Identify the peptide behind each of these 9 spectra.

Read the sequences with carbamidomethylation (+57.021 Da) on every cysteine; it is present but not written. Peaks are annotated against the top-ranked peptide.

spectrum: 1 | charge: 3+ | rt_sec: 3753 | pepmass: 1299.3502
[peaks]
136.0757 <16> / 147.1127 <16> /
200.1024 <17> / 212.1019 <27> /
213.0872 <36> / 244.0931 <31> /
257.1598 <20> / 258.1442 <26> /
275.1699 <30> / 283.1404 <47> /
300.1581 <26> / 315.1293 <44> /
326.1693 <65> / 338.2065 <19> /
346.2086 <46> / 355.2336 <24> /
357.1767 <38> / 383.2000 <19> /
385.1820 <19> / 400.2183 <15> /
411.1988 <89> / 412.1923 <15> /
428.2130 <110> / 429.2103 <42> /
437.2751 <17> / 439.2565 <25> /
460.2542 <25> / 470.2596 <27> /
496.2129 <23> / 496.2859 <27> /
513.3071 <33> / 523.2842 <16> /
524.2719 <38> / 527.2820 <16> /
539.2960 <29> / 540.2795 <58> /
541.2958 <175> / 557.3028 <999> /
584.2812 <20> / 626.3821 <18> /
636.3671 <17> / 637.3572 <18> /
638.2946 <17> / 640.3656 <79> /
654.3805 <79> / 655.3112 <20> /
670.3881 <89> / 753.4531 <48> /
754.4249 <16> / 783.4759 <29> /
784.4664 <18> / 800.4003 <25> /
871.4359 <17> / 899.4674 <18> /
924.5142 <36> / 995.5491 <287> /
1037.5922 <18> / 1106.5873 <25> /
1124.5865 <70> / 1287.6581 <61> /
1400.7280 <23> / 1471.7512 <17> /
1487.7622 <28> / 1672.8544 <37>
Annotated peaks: 557.3028 [y_5], 995.5491 [y_9], 541.2958 [b_5], 428.2130 [b_4], 670.3881 [y_6], 411.1988 [int(PNAQ)], 654.3805 [b_6], 1124.5865 [y_10], 326.1693 [int(PDL)], 1287.6581 [y_11], 540.2795 [y_5-NH3], 753.4531 [b_7], 283.1404 [int(PNA)], 346.2086 [y_3], 315.1293 [int(ADQ)], 357.1767 [int(DQL)], 524.2719 [b_5-NH3], 1672.8544 [y_15], 924.5142 [b_10], 213.0872 [int(PD)], 244.0931 [int(DQ)], 275.1699 [y_2], 783.4759 [y_7], 1487.7622 [y_13], 212.1019 [int(PN)], 470.2596 [int(DQLI)], 258.1442 [y_2-NH3], 300.1581 [b_3], 439.2565 [int(PDLI)], 460.2542 [y_4], 1106.5873 [y_10-H2O], 355.2336 [int(QLI)], 1400.7280 [y_12], 257.1598 [y_2-H2O], 385.1820 [int(GNNV)], 626.3821 [a_6], 637.3572 [b_6-NH3], 1037.5922 [b_11], 200.1024 [int(AQ)], 636.3671 [b_6-H2O], 523.2842 [b_5-H2O], 147.1127 [y_1], 136.0757 [imm Y], 400.2183 [a_4]
Best hit: IADQLIVGGGIANTFVAAQGNNVGQSLYEPDLIPNAQK
How sure: very strong
Error: +4.4 ppm
Intensity explained: 86%
Bond coverage: 20 of 37
Neutral mass: 3895.029 Da

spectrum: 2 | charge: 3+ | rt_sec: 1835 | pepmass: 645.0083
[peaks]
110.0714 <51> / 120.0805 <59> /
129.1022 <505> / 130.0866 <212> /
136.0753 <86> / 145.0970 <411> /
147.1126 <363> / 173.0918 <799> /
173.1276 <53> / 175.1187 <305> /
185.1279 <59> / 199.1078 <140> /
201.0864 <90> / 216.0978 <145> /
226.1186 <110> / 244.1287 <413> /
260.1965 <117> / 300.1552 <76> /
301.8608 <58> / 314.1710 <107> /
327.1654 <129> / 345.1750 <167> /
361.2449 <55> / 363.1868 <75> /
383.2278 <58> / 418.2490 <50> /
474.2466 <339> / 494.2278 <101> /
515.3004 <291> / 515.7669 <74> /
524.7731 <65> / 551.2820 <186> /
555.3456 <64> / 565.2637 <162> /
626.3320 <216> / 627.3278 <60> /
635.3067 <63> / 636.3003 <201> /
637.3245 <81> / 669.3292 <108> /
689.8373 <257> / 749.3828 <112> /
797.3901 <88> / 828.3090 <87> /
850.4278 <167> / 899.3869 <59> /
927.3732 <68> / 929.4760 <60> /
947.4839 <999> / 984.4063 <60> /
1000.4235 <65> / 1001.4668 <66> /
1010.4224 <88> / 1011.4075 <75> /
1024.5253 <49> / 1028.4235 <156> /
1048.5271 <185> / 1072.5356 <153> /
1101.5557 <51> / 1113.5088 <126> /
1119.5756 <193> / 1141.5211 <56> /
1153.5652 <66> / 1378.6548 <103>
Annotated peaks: 175.1187 [y_1], 689.8373 [y_11^2+], 669.3292 [y_5], 1378.6548 [y_11], 797.3901 [y_6], 1153.5652 [y_9], 555.3456 [b_5], 110.0714 [imm H], 1024.5253 [y_8]
Best hit: KLAEIPQENIQHELDR
How sure: strong
Error: -1.8 ppm
Intensity explained: 11%
Bond coverage: 6 of 15
Neutral mass: 1932.003 Da

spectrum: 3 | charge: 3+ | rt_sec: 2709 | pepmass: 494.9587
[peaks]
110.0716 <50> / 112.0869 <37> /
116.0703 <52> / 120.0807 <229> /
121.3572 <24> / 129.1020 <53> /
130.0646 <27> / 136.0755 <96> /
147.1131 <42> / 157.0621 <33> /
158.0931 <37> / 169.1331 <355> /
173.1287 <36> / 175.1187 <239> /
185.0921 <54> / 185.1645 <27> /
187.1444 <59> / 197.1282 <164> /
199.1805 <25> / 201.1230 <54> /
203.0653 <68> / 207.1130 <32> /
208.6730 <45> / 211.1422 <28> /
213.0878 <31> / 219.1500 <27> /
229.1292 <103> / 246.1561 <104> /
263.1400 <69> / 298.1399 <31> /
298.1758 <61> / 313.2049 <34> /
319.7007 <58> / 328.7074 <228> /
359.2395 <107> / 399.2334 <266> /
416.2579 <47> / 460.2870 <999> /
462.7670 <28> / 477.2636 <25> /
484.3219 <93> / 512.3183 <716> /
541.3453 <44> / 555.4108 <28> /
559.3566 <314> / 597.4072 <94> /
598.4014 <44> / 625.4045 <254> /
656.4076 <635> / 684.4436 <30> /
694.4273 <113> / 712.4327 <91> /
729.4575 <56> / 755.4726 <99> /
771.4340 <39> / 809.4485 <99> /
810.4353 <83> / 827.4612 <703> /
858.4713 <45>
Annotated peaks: 460.2870 [y_4], 512.3183 [b_4], 827.4612 [b_7], 656.4076 [y_6], 169.1331 [int(PV-CO)], 559.3566 [y_5], 399.2334 [b_3], 625.4045 [b_5], 175.1187 [y_1], 328.7074 [y_6^2+], 197.1282 [int(PV)], 694.4273 [b_6-H2O], 359.2395 [y_3], 246.1561 [y_2], 229.1292 [y_2-NH3], 809.4485 [b_7-H2O], 597.4072 [a_5], 484.3219 [a_4], 712.4327 [b_6], 810.4353 [b_7-NH3], 203.0653 [int(SD)], 298.1758 [int(PVT)], 319.7007 [y_6-H2O^2+], 185.0921 [int(DP-CO)], 201.1230 [int(LS)], 858.4713 [y_8], 541.3453 [y_5-H2O], 771.4340 [y_7], 112.0869 [imm R-NH3], 158.0931 [y_1-NH3], 173.1287 [int(LS-CO)], 313.2049 [b_5^2+], 213.0878 [int(DP)], 684.4436 [a_6]
Best hit: RLELLSDPVTLAR
How sure: very strong
Error: -1.6 ppm
Intensity explained: 83%
Bond coverage: 10 of 12
Neutral mass: 1481.854 Da

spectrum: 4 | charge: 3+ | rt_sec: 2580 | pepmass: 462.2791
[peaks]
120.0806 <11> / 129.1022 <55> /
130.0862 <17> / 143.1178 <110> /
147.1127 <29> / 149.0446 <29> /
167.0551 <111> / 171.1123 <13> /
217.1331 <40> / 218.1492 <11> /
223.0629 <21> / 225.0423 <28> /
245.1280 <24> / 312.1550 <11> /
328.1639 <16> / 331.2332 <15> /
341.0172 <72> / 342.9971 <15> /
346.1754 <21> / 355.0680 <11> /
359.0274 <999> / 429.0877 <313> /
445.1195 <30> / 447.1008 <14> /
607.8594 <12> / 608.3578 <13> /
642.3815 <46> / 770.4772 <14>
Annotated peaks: 143.1178 [a_2], 129.1022 [y_1-H2O], 642.3815 [y_6], 147.1127 [y_1], 130.0862 [y_1-NH3], 331.2332 [y_3], 770.4772 [y_7], 608.3578 [y_11^2+ M+1], 171.1123 [b_2], 607.8594 [y_11^2+], 218.1492 [y_2], 120.0806 [imm F]
Best hit: GIPFTVKPVDLAK
How sure: strong
Error: +2.1 ppm
Intensity explained: 16%
Bond coverage: 6 of 12
Neutral mass: 1383.815 Da

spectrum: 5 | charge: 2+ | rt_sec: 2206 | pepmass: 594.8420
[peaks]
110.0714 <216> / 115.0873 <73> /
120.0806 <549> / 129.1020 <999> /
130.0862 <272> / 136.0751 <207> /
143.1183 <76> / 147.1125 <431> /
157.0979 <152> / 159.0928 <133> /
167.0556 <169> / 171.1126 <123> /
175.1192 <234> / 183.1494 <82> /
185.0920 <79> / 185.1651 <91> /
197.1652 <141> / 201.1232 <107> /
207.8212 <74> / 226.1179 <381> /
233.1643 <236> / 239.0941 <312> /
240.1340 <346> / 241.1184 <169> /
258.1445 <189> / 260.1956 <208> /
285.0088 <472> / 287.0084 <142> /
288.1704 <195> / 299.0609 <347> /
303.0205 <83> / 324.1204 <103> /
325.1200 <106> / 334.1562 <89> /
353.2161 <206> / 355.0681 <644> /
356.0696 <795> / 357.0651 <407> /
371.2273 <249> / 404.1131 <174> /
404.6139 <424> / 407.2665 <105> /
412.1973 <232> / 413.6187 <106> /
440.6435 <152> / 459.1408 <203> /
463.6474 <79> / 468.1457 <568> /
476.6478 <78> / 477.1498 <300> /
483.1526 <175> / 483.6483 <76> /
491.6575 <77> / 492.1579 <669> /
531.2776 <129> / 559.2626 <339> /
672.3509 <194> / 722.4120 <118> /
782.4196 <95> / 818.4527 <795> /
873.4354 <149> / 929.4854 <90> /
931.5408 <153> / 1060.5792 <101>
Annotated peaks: 129.1020 [y_1-H2O], 818.4527 [y_6], 120.0806 [imm F], 147.1125 [y_1], 240.1340 [b_2-H2O], 559.2626 [int(PQWF)], 130.0862 [y_1-NH3], 371.2273 [b_3], 412.1973 [int(PQW)], 260.1956 [y_2], 353.2161 [b_3-H2O], 672.3509 [int(PQWFI)], 258.1445 [b_2], 241.1184 [b_2-NH3], 931.5408 [y_7], 159.0928 [imm W], 407.2665 [y_3], 1060.5792 [y_8], 782.4196 [b_6], 929.4854 [b_7]
Best hit: KEIPQWFIK
How sure: very strong
Error: -0.7 ppm
Intensity explained: 38%
Bond coverage: 6 of 8
Neutral mass: 1187.669 Da

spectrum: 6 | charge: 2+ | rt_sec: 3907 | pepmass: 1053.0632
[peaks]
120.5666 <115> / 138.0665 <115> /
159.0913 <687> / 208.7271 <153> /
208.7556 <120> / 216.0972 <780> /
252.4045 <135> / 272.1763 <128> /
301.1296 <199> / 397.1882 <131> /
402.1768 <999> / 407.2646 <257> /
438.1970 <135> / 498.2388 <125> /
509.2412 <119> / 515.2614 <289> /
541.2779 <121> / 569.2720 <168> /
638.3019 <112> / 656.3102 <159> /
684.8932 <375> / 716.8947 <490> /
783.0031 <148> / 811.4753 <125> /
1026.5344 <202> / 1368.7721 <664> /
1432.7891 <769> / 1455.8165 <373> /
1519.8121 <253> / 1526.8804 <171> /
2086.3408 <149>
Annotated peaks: 402.1768 [b_3], 216.0972 [b_2], 1432.7891 [y_14], 159.0913 [imm W], 716.8947 [y_14^2+], 684.8932 [y_14-CH4SO^2+], 1455.8165 [y_15-CH4SO], 515.2614 [b_4], 407.2646 [int(PPLV)], 1519.8121 [y_15], 1026.5344 [y_10], 301.1296 [int(NW)], 569.2720 [b_5-NH3], 656.3102 [b_6-NH3], 438.1970 [y_4], 498.2388 [b_4-NH3], 509.2412 [y_5]
Best hit: TNWLASPPLVVAYALAGSM(ox)K
How sure: strong
Error: +4.3 ppm
Intensity explained: 73%
Bond coverage: 8 of 19
Neutral mass: 2104.112 Da

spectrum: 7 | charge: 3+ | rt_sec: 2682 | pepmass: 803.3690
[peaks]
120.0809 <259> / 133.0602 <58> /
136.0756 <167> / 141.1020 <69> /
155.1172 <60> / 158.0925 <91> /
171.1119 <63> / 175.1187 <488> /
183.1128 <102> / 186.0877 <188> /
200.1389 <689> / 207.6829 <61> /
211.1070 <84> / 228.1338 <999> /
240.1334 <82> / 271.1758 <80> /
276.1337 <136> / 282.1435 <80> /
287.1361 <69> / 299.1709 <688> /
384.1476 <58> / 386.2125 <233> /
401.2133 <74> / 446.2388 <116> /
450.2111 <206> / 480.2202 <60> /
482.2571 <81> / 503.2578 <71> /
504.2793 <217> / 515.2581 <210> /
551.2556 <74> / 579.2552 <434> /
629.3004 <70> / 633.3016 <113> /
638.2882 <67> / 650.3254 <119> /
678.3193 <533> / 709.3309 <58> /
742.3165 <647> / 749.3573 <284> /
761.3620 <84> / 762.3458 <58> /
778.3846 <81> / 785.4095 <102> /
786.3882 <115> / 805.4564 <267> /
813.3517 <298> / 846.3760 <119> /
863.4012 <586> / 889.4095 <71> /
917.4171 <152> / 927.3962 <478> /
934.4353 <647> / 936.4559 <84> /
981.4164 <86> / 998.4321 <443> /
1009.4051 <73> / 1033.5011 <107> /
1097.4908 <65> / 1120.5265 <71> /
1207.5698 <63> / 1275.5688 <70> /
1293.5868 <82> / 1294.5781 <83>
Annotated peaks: 228.1338 [b_2], 200.1389 [a_2], 299.1709 [b_3], 742.3165 [y_5], 934.4353 [y_8-CH4SO], 863.4012 [y_7-CH4SO], 678.3193 [y_5-CH4SO], 175.1187 [y_1], 927.3962 [y_7], 998.4321 [y_8], 579.2552 [y_4], 813.3517 [y_6], 749.3573 [y_6-CH4SO], 120.0809 [imm F], 386.2125 [y_3-CH4SO], 515.2581 [y_4-CH4SO], 450.2111 [y_3], 186.0877 [int(QG)], 136.0756 [imm Y], 276.1337 [int(FQ)], 650.3254 [b_6], 446.2388 [b_4], 633.3016 [b_6-NH3], 1033.5011 [y_9-CH4SO], 158.0925 [y_1-NH3], 761.3620 [b_7-NH3], 211.1070 [b_2-NH3], 936.4559 [b_9], 1294.5781 [b_14-NH3], 1293.5868 [b_14-H2O], 778.3846 [b_7], 282.1435 [b_3-NH3], 271.1758 [a_3], 503.2578 [b_5], 287.1361 [int(QGT)], 1097.4908 [y_9], 171.1119 [int(VA)], 1207.5698 [y_11-CH4SO], 480.2202 [int(FGFQ)]
Best hit: NLAFGFQGTGGSSSVANAYEQM(ox)R
How sure: very strong
Error: -0.5 ppm
Intensity explained: 82%
Bond coverage: 15 of 22
Neutral mass: 2407.085 Da

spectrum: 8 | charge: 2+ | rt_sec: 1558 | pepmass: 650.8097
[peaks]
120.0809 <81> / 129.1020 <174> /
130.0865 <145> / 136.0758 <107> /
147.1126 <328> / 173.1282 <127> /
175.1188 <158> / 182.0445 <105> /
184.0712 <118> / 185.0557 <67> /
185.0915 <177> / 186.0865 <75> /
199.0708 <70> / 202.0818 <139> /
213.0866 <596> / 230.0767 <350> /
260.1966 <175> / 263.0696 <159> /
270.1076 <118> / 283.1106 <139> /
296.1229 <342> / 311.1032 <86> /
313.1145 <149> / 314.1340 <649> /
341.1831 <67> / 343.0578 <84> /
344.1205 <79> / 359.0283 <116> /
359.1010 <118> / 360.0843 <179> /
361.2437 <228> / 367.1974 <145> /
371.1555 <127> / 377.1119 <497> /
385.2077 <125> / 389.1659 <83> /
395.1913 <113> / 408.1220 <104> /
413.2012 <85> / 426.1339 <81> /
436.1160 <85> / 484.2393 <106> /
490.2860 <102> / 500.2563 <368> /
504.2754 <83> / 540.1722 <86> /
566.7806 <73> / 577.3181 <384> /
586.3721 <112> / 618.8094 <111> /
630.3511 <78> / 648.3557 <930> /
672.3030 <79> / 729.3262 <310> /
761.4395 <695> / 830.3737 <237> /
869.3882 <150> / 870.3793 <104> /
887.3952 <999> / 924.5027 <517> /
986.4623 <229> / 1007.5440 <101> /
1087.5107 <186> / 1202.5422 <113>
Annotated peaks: 648.3557 [y_6], 761.4395 [y_7], 924.5027 [y_8], 377.1119 [b_3], 577.3181 [y_5], 230.0767 [b_2], 147.1126 [y_1], 361.2437 [y_3], 360.0843 [b_3-NH3], 260.1966 [y_2], 129.1020 [y_1-H2O], 313.1145 [b_3-CH4SO], 130.0865 [y_1-NH3], 202.0818 [a_2], 359.1010 [b_3-H2O], 618.8094 [p-CH4SO^2+], 136.0758 [imm Y], 490.2860 [y_4], 1007.5440 [y_9-CH4SO], 540.1722 [b_4], 389.1659 [int(ASET)], 426.1339 [int(DM(ox)Y)], 630.3511 [y_6-H2O]
Best hit: NDM(ox)YLASETIK
How sure: very strong
Error: +2.4 ppm
Intensity explained: 44%
Bond coverage: 9 of 10
Neutral mass: 1299.605 Da

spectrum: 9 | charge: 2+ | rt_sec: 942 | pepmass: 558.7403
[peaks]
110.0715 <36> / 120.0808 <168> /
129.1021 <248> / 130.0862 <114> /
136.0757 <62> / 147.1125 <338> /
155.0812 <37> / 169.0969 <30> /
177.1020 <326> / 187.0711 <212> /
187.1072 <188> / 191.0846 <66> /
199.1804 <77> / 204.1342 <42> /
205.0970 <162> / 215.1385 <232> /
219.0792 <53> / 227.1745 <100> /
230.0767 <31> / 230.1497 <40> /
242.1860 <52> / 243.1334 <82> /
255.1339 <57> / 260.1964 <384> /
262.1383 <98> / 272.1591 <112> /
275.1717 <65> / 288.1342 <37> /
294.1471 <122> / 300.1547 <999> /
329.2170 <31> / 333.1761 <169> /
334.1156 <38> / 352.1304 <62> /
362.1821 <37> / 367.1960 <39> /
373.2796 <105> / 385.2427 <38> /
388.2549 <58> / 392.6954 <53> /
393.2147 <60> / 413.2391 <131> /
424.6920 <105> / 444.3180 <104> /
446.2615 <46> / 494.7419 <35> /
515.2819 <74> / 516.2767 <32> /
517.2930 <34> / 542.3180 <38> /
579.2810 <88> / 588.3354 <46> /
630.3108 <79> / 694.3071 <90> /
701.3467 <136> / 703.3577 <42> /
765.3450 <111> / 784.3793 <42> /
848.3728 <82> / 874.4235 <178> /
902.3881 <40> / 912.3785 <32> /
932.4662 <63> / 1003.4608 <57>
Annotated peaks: 147.1125 [y_1], 177.1020 [a_2], 129.1021 [y_1-H2O], 120.0808 [imm F], 205.0970 [b_2], 701.3467 [y_7-CH4SO], 294.1471 [y_2], 130.0862 [y_1-NH3], 765.3450 [y_7], 694.3071 [y_6], 579.2810 [y_5], 630.3108 [y_6-CH4SO], 515.2819 [y_5-CH4SO], 352.1304 [b_3], 393.2147 [y_3], 230.1497 [y_2-CH4SO], 288.1342 [b_3-CH4SO], 912.3785 [y_8], 329.2170 [y_3-CH4SO]
Best hit: GFM(ox)ADGEVM(ox)K
How sure: very strong
Error: +3.0 ppm
Intensity explained: 33%
Bond coverage: 7 of 9
Neutral mass: 1115.466 Da

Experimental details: Proteins were proteolysed with trypsin. Setup: Q Exactive, HCD.